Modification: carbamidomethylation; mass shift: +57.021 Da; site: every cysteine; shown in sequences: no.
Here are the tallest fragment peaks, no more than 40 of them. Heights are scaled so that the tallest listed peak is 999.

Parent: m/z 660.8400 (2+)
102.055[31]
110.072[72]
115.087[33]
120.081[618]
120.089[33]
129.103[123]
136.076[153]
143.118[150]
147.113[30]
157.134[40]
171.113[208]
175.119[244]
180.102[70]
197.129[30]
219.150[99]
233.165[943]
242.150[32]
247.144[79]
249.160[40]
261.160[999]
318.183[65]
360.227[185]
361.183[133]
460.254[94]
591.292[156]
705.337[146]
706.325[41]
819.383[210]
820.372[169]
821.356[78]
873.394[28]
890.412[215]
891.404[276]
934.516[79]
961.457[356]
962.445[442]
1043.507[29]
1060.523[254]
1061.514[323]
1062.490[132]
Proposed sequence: LFVAANNMVGER (prob. 99%)
Mods: none
Calculated mass: 1319.6656 Da
Mass error: -0.1 ppm
Intensity explained: 71%
Bonds covered: 9 of 11
Protein: Polysaccharide biosynthesis protein CapD (Pden_0093, A1AY66)
Location: 145-156
Species: Paracoccus denitrificans
Observed mass: 1319.665 Da
Order not shown by the fragments: L1-F2, G10-E11
Peak annotations:
- imm(E), 102.055
- imm(F), 120.081
- VA-CO internal, 143.118
- VA internal, 171.113
- y1, 175.119
- FV-CO internal, 219.150
- a2, 233.165
- VAA internal, 242.150
- FV internal, 247.144
- b2, 261.160
- FVA internal, 318.183
- b3, 360.227
- y3, 361.183
- y4, 460.254
- y5, 591.292
- y6, 705.337
- y7, 819.383
- y8-NH3, 873.394
- y8, 890.412
- y9, 961.457
- y10-NH3, 1043.507
- y10, 1060.523

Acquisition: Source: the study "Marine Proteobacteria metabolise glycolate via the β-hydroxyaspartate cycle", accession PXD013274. The sample analysed here came from Paracoccus denitrificans PD1222. enzyme=trypsin. Measured on Q Exactive.